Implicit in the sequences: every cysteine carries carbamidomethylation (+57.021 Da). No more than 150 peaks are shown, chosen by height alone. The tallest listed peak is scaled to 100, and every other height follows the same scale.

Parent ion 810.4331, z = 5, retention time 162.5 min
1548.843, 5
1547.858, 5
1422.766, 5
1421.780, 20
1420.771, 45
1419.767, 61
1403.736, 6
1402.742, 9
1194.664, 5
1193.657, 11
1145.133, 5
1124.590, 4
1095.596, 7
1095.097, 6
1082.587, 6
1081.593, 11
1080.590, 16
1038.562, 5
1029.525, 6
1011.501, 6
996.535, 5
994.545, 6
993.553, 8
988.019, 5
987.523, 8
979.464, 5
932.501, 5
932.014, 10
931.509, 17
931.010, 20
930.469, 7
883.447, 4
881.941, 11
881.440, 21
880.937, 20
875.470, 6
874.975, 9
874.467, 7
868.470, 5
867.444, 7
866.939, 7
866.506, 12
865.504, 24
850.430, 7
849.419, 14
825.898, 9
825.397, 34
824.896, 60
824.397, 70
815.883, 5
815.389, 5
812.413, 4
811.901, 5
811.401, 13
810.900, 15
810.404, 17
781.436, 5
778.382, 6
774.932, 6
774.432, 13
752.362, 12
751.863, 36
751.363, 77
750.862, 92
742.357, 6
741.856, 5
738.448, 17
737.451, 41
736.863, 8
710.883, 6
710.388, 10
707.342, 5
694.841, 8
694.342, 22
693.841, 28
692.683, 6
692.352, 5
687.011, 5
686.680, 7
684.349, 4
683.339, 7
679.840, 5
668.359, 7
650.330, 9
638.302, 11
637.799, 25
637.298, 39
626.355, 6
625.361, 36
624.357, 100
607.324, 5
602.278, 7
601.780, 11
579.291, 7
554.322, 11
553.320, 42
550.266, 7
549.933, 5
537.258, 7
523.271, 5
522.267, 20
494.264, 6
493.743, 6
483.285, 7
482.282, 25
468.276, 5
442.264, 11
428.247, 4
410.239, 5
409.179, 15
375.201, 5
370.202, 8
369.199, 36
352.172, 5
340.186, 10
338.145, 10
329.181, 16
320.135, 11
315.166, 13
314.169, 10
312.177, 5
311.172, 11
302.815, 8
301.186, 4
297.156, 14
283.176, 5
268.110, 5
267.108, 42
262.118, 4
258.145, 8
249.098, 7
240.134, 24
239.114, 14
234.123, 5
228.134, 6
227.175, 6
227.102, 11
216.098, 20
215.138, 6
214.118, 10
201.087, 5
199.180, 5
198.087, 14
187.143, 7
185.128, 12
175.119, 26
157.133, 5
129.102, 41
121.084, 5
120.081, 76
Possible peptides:
1. HEAALGAGAAHSEALNFIVNTILAEKPELSQQIAAIGHR (confidence 99%)
Elemental formula: C178H287N53O55
Share of listed intensity explained: 84%
Bond coverage: 31 of 38
Protein match: Acetate kinase (ackA, B4EZD9)
Position in protein: 53-91
Species: Proteus mirabilis
Measured neutral mass: 4047.129 Da
Order not shown by the fragments: H1-E2, N20-T21, A24-E25, P27-L29, Q32-I33, G37-H38
Marked peaks: 120.081 is immonium F; 121.084 is immonium F 13C; 157.133 is internal AL-CO; 175.119 is y1; 185.128 is internal AL; 187.143 is internal TI-CO; 198.087 is internal NT-H2O; 199.180 is internal IL-CO; 201.087 is internal EA; 214.118 is internal VN; 215.138 is internal TI; 216.098 is internal NT; 227.102 is internal PE; 227.175 is internal IL; 228.134 is internal LN; 234.123 is internal NF-CO; 239.114 is a2; 240.134 is internal EK-H2O; 249.098 is b2-H2O; 258.145 is internal EK; 262.118 is internal NF; 267.108 is b2; 268.110 is b2 13C; 297.156 is internal VNT-H2O; 311.172 is internal NTI-H2O; 312.177 is internal NTI-H2O 13C; 314.169 is internal EAL; 315.166 is internal VNT; 320.135 is b3-H2O; 329.181 is internal NTI; 338.145 is b3; 340.186 is internal PEL; 352.172 is y3-NH3; 369.199 is y3; 370.202 is y3 13C; 375.201 is internal LNF; 409.179 is b4; 428.247 is internal IVNT; 442.264 is internal NTIL; 482.282 is y4; 483.285 is y4 13C; 493.743 is b11 2+; 522.267 is b5; 523.271 is b5 13C; 537.258 is b12 2+; 549.933 is b17 3+; 550.266 is b17 3+ 13C; 553.320 is y5; 554.322 is y5 13C; 579.291 is b6; 601.780 is b13 2+; 602.278 is b13 2+ 13C; 607.324 is y6-NH3; 624.357 is y6; 625.361 is y6 13C; 637.298 is b14 2+; 637.799 is b14 2+ 13C; 638.302 is b14 2+ 13C2; 650.330 is b7; 683.339 is internal PELSQQ; 684.349 is internal PELSQQ 13C; 692.352 is b21 3+; 692.683 is b21 3+ 13C; 693.841 is b15 2+; 694.342 is b15 2+ 13C; 694.841 is b15 2+ 13C2; 707.342 is b8; 710.388 is y13 2+; 710.883 is y13 2+ 13C; 741.856 is b16-H2O 2+; 742.357 is b16-H2O 2+ 13C; 750.862 is b16 2+; 751.363 is b16 2+ 13C; 751.863 is b16 2+ 13C2; 752.362 is b16 2+ 13C3; 774.432 is y14 2+; 774.932 is y14 2+ 13C; 778.382 is b9; 815.389 is b17-H2O 2+; 815.883 is b17-H2O 2+ 13C; 824.397 is b17 2+; 824.896 is b17 2+ 13C; 825.397 is b17 2+ 13C2; 825.898 is b17 2+ 13C3; 849.419 is b10; 850.430 is b10 13C; 865.504 is y8; 866.506 is y8 13C; 874.467 is y16 2+; 874.975 is y16 2+ 13C; 875.470 is y16 2+ 13C2; 880.937 is b18 2+; 881.440 is b18 2+ 13C; 881.941 is b18 2+ 13C2; 930.469 is b19 2+; 931.010 is y17 2+; 931.509 is y17 2+ 13C; 932.014 is y17 2+ 13C2; 993.553 is y9; 1080.590 is y10; 1081.593 is y10 13C; 1095.097 is y20 2+; 1095.596 is y20 2+ 13C; 1402.742 is y13-NH3; 1403.736 is y13-NH3 13C; 1419.767 is y13; 1420.771 is y13 13C; 1421.780 is y13 13C2; 1547.858 is y14

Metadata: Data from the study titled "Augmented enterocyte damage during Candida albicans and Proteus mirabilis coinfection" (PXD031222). The study covers Candida albicans and Proteus mirabilis HI4320. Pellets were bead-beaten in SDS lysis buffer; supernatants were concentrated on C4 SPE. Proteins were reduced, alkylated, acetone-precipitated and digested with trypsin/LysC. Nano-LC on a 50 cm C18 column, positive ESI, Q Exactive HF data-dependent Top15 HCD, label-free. Sample details: strain: HI4320; medium: KBM cell culture medium; treatment: none (unconditioned medium); time: 5 h. Proteolysis was carried out with trypsin. The mass spectrometer used for acquisition was Q Exactive HF.